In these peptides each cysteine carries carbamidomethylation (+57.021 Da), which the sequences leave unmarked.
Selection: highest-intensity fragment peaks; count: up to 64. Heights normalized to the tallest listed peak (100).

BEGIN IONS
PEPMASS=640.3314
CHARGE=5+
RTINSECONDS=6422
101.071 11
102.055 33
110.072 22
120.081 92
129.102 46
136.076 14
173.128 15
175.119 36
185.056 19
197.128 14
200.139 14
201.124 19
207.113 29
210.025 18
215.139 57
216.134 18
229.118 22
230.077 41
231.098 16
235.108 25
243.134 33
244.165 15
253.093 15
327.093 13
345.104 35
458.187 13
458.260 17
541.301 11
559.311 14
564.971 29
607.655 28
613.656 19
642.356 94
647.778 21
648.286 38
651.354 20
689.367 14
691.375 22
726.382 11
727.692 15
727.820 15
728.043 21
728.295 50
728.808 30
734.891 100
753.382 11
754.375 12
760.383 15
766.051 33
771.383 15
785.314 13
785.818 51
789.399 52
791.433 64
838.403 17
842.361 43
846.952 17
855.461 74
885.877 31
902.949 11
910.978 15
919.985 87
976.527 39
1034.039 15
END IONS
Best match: SKELTTEIDNN(+0.98)IEQISSYKSEITELRR
How sure: 90%
Lower-ranked matches: SKELTTEIDN(+0.98)NIEQISSYKSEITELRR, 10%
The fragments leave the site open.
Modifications: deamidation on N11
Monoisotopic mass: 3196.6099 Da
Share of listed intensity explained: 53%
Backbone bonds with an ion: 13 of 26
Species: Homo sapiens
Order taken from the database: S1-K2, E3-L4, T6-E7, D9-N10, S17-R26
Ions assigned, assuming the first:
m/z 175.119: y1
m/z 691.375: y11^2
m/z 734.891: y12^2
m/z 791.433: y13^2
m/z 855.461: y14^2
m/z 919.985: y15^2
m/z 613.656: y15^3
m/z 976.527: y16^2
m/z 651.354: y16^3
m/z 1034.039: y17^2
m/z 766.051: y19^3
m/z 216.134: b2
m/z 458.260: b4
m/z 559.311: b5
m/z 789.399: b7
m/z 726.382: y12-NH3^2
m/z 846.952: y14-NH3^2
m/z 910.978: y15-H2O^2
m/z 541.301: b5-H2O
m/z 771.383: b7-H2O
m/z 173.128: internal IS-CO
m/z 197.128: internal LT-H2O
m/z 201.124: internal IS
m/z 215.139: internal LT
m/z 229.118: internal ID
m/z 230.077: internal DN
m/z 231.098: internal TE
m/z 243.134: internal EL
m/z 345.104: internal DNN(+0.98)
m/z 458.187: internal IDNN(+0.98)
m/z 101.071: immonium Q
m/z 102.055: immonium E
m/z 136.076: immonium Y

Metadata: Source organism: Homo sapiens. Sample details: strain: primary erythroid progenitor (CFU-E) cells; material: whole cell lysate; clinical group: healthy donor; treatment: unstimulated, growth factor deprived; method: label-free LC-MS/MS, Q Exactive. The peptides result from digestion with trypsin. Peptides were fragmented with HCD.